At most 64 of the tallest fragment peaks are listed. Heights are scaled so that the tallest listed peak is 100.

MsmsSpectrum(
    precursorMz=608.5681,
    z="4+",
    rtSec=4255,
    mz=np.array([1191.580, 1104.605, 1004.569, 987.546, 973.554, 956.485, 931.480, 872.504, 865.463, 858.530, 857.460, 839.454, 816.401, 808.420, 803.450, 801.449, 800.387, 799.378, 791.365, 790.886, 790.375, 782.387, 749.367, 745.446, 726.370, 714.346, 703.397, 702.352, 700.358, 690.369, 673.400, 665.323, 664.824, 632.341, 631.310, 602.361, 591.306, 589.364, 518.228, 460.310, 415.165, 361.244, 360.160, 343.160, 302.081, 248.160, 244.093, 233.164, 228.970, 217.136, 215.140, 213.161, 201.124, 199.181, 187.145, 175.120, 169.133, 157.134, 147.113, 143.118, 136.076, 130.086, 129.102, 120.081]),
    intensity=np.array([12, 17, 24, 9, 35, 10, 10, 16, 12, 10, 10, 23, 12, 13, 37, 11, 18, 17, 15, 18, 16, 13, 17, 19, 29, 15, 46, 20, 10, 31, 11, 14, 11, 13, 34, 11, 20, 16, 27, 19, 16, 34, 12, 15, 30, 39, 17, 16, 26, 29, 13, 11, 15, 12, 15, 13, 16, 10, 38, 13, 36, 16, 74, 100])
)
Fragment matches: 147.113 -> y1 +K, 248.160 -> y2 +T, 361.244 -> y3 +L, 460.310 -> y4 +V, 589.364 -> y5 +E, 703.397 -> y6 +N, 1004.569 -> y9 +STL, 865.463 -> y15 2+, 518.228 -> b4, 631.310 -> b5 +L, 702.352 -> b6 +A, 816.401 -> b7 +N, 1191.580 -> b10 +FLD, 664.824 -> b11 2+ +H, 714.346 -> b12 2+ +V, 129.102 -> y1-H2O, 130.086 -> y1-NH3, 987.546 -> y9-NH3, 343.160 -> b6-NH3 2+, 799.378 -> b7-NH3, 749.367 -> b13-NH3 2+, 120.081 -> Imm-F, 665.323 -> b11 2+ isotope
Top hit: KMEELANFLDHVSTLNEVLTK
How sure: almost certain
Modified residues: none
Chemical formula: C107H175N27O35S
Calculated mass: 2430.2465 Da
Matched intensity: 46%
Bonds covered: 13 of 20
Neutral mass: 2430.243 Da
Order taken from the database: K1-E4, F8-D10, S13-L15

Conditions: Experimental condition: organism: Metallosphaera javensis and Candidatus Micrarchaeota ARM-1; material: whole cells; treatment: co-culture with symbiont ARM-1. The proteins had been digested by trypsin. For these measurements the instrument was Orbitrap Exploris 480 and fragmentation was done by HCD.